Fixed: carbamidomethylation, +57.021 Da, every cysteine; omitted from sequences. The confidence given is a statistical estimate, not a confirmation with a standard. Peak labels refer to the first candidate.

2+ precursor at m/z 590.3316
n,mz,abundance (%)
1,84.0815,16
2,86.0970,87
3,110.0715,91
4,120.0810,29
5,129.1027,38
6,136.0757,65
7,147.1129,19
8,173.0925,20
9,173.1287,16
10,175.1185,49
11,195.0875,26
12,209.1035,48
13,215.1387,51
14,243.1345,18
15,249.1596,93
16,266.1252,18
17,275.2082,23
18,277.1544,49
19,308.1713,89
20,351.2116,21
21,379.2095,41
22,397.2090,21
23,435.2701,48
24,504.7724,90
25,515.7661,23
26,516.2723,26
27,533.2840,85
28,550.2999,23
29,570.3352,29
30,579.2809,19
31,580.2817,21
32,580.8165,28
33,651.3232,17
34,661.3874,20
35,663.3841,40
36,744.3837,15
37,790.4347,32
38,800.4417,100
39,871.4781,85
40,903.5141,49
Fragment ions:
y1: 175.12
y3: 435.27
y4: 550.30
y5: 663.38
y6: 800.44
y7: 871.48
y8 2+: 504.77
y9 2+: 533.28
b3: 308.17
b4: 379.21
b5: 516.27
b7: 744.38
a4: 351.21
prec-H2O 2+: 580.82
GH internal: 195.09
HA internal: 209.10
GHA internal: 266.13
immonium L/I: 86.10
immonium H: 110.07
immonium F: 120.08
Likeliest peptide: IGHAHLDLFR as its M+1 isotope
Reliability: probable, 90%
Runners-up: LYLEASLDKK - outside chance, 5%
Elemental formula: C54H83N17O13 | Calculated monoisotopic mass: 1177.6356 Da | Share of listed intensity explained: 62% | Observed mass: 1178.649 Da (M+1 peak)

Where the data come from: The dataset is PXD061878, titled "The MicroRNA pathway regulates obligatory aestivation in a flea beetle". Species of origin: Psylliodes chrysocephalus. Experimental condition: material: whole body, adult females (pool of 4). The sample was digested using trypsin. Recorded with HCD fragmentation (instrument: Q Exactive).